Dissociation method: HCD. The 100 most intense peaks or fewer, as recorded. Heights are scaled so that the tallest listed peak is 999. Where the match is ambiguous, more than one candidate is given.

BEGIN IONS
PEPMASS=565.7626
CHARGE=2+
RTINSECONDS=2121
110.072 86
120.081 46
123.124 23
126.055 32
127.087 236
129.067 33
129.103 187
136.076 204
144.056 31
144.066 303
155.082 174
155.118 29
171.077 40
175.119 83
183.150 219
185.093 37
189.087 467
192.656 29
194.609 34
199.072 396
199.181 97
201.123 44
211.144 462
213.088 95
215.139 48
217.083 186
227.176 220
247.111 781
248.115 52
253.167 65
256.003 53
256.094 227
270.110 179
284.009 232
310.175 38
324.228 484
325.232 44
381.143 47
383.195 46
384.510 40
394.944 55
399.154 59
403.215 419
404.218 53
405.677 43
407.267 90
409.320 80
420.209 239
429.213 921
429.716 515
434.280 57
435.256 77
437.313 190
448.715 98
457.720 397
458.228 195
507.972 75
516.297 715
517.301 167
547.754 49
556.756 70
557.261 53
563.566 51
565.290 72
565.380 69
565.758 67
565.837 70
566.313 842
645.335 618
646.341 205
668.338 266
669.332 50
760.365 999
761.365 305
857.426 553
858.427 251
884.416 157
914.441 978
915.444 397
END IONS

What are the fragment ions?
247.111 = y2 +PM; 403.215 = y3 +R; 516.297 = y4 +L; 645.335 = y5 +E; 760.365 = y6 +D; 857.426 = y7 +P; 429.213 = y7++; 914.441 = y8 +G; 457.720 = y8++; 217.083 = b2 +DT; 884.416 = b8; 420.209 = y7-H2O++; 448.715 = y8-H2O++; 199.072 = b2-H2O; 256.094 = b3-H2O; 189.087 = a2; 556.756 = parent-H2O++; 565.758 = parent++; 127.087 = internal GP-CO; 155.082 = internal GP; 185.093 = internal PD-CO; 213.088 = internal PD; 270.110 = internal GPD; 399.154 = internal GPDE; 248.115 = y2 13C; 404.218 = y3 13C; 429.716 = y7++ 13C; 517.301 = y4 13C; 557.261 = parent-H2O++ 13C; 646.341 = y5 13C; 761.365 = y6 13C; 858.427 = y7 13C; 915.444 = y8 13C

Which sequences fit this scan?
DTGPDELRPM
Certainty: almost certain, 99%
Could also be: none